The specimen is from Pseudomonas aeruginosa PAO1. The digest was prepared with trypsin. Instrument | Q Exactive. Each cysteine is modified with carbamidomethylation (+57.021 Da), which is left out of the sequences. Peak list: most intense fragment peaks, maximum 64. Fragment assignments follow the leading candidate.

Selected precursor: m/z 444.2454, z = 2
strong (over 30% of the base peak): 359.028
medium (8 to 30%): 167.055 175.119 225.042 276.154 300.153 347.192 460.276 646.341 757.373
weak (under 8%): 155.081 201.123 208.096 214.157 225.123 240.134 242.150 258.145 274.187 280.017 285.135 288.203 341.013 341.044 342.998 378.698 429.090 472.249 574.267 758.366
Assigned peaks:
ion	m/z
y2 +EK	276.154
y3 +A	347.192
y4 +L	460.276
y6 +AD	646.341
b2 +LQ	242.150
y2-H2O	258.145
y7-NH3	757.373
y7-H2O 2+	378.698
b2-NH3	225.123
a2	214.157
int(ADL)	300.153
Plausible peptides:
* LQADLAEK (98%)
Modifications: none
Molecular formula: C38H66N10O14
Calculated monoisotopic mass: 886.4760 Da
Mass error: +0.3 ppm
Share of listed intensity explained: 37%
Observed mass: 886.476 Da